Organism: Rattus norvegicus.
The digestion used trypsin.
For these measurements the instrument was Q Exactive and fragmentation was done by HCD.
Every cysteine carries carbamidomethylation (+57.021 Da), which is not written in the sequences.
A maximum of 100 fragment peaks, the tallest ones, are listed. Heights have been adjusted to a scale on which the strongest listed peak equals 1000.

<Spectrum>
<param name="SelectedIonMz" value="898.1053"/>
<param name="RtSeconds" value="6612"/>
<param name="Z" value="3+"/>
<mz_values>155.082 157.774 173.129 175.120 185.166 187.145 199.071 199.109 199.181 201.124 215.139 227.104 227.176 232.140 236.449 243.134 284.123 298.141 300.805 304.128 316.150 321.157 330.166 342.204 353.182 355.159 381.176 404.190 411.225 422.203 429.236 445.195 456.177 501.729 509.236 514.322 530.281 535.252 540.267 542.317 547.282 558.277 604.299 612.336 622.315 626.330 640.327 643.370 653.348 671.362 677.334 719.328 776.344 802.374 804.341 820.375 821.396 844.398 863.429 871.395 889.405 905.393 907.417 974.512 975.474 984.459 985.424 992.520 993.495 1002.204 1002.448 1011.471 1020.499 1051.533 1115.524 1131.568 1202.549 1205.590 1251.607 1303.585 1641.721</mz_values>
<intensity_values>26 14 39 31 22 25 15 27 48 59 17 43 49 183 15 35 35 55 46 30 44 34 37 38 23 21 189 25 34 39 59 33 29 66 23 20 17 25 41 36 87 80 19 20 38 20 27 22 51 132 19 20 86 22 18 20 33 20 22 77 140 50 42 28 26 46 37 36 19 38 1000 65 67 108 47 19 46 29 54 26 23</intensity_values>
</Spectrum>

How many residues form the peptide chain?
Number of residues: 26.

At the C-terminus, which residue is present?
R (arginine).

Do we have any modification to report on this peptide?
No, there is none to report.

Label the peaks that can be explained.
- 175.12: y_1 +R
- 232.14: y_2 +G
- 547.28: y_5 +TVD
- 776.34: y_7 +ND
- 905.39: y_8 +E
- 1002.45: y_9 +P
- 501.73: y_9²⁺
- 1115.52: y_10 +I
- 558.28: y_10²⁺
- 1202.55: y_11 +S
- 821.40: y_16²⁺
- 1011.47: y_20²⁺
- 227.18: b_2 +LL
- 342.20: b_3 +D
- 429.24: b_4 +S
- 542.32: b_5 +L
- 671.36: b_6 +E
- 1051.53: b_10
- 1205.59: b_12 +PG
- 985.42: y_9-NH3
- 411.23: b_4-H2O
- 653.35: b_6-H2O
- 199.18: a_2
- 514.32: a_5
- 643.37: a_6
- 155.08: int. PG
- 173.13: int. SL-CO
- 199.11: int. EP-CO
- 201.12: int. SL
- 215.14: int. LE-CO
- 227.10: int. EP
- 243.13: int. LE
- 284.12: int. PGE
- 298.14: int. LDS-H2O
- 316.15: int. LDS
- 330.17: int. SLE
- 381.18: int. EPPG
- 445.20: int. DSLE
- 535.25: int. PPGEPG

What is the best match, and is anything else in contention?
LLDSLEPPGEPGPSTSIPENDTVDGR (confident, 99%)

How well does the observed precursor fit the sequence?
The theoretical value, m/z 898.1031, yields a relative error of +2.4 ppm.

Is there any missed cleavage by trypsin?
Zero missed sites.

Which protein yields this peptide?
RCG52996, isoform CRA_a (Tfg, Q6AYR1), residues 119 to 144.

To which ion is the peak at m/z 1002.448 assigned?
The m/z 1002.448 peak is y_9, meaning the last 9 residues (PENDTVDGR), charge 1+.